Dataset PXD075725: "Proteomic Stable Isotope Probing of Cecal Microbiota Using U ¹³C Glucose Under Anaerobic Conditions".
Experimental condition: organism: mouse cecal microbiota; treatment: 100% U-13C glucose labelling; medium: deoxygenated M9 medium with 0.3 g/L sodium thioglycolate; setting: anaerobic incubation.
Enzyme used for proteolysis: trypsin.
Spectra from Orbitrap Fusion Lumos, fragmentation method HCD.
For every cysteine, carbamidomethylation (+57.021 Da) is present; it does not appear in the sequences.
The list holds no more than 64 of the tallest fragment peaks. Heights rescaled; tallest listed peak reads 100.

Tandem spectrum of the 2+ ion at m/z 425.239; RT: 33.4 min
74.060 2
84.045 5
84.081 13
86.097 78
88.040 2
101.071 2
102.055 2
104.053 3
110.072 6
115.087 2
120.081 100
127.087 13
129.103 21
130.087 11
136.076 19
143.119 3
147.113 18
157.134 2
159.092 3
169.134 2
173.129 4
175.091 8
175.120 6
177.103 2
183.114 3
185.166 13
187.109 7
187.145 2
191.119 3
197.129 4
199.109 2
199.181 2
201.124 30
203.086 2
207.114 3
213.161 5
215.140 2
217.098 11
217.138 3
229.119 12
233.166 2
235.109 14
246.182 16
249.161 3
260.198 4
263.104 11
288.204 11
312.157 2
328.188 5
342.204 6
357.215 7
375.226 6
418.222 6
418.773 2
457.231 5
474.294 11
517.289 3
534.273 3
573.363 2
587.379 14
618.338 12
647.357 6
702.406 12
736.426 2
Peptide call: FDIVEVK - very strong
Modified residues: none | Theoretical neutral mass: 848.4644 Da | Matched intensity: 70% | Bonds covered: 6 of 6 | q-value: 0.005 | Observed mass: 848.463 Da | Residues the ladder does not order: none
Explained peaks:
  84.045 imm. E-H2O
  84.081 imm. K-NH3
  86.097 imm. L/I
  88.040 imm. D
  102.055 imm. E
  120.081 imm. F
  129.103 y1-H2O
  130.087 y1-NH3
  147.113 y1
  185.166 IV-CO internal
  201.124 DI-CO internal
  213.161 IV internal
  229.119 DI internal
  235.109 a2
  246.182 y2
  263.104 b2
  328.188 DIV internal
  342.204 IVE internal
  357.215 y3-H2O
  375.226 y3
  457.231 DIVE internal
  474.294 y4
  587.379 y5
  702.406 y6